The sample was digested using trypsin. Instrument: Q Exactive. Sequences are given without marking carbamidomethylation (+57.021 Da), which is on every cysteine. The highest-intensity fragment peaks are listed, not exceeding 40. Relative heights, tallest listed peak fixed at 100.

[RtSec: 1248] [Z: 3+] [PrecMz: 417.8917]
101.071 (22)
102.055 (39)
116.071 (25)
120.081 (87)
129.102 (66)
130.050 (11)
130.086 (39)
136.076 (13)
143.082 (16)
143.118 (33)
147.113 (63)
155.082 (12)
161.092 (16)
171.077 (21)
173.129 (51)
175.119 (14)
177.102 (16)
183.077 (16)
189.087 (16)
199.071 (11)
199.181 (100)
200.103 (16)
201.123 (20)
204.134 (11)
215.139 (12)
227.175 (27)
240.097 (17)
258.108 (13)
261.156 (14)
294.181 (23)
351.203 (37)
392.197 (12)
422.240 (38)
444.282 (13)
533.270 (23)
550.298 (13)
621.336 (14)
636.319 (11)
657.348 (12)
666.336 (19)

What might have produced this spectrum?
LISTSEAQAGFK
Conf.: 99%
Could also be: none close

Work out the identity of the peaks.
y1 +K = 147.113 | y2 +F = 294.181 | y3 +G = 351.203 | y4 +A = 422.240 | y5 +Q = 550.298 | y6 +A = 621.336 | b2 +LI = 227.175 | y1-H2O = 129.102 | y1-NH3 = 130.086 | y5-NH3 = 533.270 | a2 = 199.181 | internal ST-CO = 161.092 | internal ST-H2O = 171.077 | internal IS-CO = 173.129 | internal ST = 189.087 | internal AQ = 200.103 | internal IS = 201.123 | immonium Q = 101.071 | immonium E = 102.055 | immonium F = 120.081

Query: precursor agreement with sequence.
Compared with the calculated m/z (417.8908), the error amounts to +2.1 ppm.